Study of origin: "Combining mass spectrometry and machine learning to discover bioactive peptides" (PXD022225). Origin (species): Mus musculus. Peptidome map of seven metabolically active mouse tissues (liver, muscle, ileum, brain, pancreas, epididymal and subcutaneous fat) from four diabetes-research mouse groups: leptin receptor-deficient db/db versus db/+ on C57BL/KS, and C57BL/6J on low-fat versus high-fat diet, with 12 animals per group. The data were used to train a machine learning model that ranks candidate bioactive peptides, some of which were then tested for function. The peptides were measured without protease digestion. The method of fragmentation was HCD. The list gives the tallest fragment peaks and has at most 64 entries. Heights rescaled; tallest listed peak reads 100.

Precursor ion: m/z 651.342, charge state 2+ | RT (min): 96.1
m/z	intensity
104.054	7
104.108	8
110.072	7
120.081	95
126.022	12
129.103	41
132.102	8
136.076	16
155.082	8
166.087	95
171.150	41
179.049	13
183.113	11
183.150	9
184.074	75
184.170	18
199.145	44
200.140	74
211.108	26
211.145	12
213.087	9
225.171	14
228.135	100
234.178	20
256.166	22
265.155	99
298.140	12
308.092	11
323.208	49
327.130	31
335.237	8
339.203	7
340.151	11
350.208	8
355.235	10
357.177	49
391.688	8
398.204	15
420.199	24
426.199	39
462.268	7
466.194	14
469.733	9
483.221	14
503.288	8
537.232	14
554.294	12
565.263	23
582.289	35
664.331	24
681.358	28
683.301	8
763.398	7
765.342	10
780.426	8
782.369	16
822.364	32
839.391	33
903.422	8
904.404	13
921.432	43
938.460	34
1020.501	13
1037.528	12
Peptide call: NLEPDNVGVVVF
Confidence: 99%
Not ruled out: n/a
Chemical formula: C59H92N14O19
From protein: ATP synthase F(1) complex subunit alpha, mitochondrial (Atp5f1a, Q03265)
Residues: 108-119
Measured neutral mass: 1300.669 Da
Order not shown by the fragments: N1-L2, P4-N6
What each peak is: 166.087 -> y1, 265.155 -> y2, 228.135 -> b2, 357.177 -> b3, 683.301 -> b6, 782.369 -> b7, 839.391 -> b8, 938.460 -> b9, 1037.528 -> b10, 211.108 -> b2-NH3, 340.151 -> b3-NH3, 765.342 -> b7-NH3, 822.364 -> b8-NH3, 921.432 -> b9-NH3, 1020.501 -> b10-NH3, 200.140 -> a2, 171.150 -> internal VV-CO, 199.145 -> internal VV, 213.087 -> internal PD, 256.166 -> internal VGV, 327.130 -> internal PDN, 355.235 -> internal VGVV, 426.199 -> internal PDNV, 483.221 -> internal PDNVG, 582.289 -> internal PDNVGV, 120.081 -> imm F